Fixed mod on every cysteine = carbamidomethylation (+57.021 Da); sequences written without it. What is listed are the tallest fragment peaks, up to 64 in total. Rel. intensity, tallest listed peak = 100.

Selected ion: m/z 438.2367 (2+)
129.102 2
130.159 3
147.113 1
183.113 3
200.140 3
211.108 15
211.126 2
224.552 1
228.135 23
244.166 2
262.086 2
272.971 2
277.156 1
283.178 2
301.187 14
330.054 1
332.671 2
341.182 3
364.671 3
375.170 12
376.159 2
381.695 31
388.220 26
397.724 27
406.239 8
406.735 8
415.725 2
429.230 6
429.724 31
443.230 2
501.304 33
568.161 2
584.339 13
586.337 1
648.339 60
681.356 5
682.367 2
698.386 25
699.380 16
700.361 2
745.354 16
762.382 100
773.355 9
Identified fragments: 147.113 y1 +K, 244.166 y2 +P, 301.187 y3 +G, 388.220 y4 +S, 501.304 y5 +I, 648.339 y6 +M[Oxidation], 762.382 y7 +N, 381.695 y7++, 228.135 b2 +IN, 375.170 b3 +M[Oxidation], 129.102 y1-H2O, 283.178 y3-H2O, 584.339 y6-CH4SO, 698.386 y7-CH4SO, 745.354 y7-NH3, 211.108 b2-NH3, 200.140 a2, 406.239 precursor-CH4SO++, 429.230 precursor-H2O++, 429.724 precursor-NH3++, 262.086 internal-NM[Oxidation]
Candidate: INM[Oxidation]ISGPK
Reliability: 99%
Alternatives: n/a
Modified residues: oxidation on M3; Bonds covered: 7 of 7; From protein: Protein SSX3 (SSX3, Q99909); Location: 151-158; Observed mass: 874.459 Da

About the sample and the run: Organism: Homo sapiens. Digested with trypsin. Tandem mass spectra were obtained by HCD.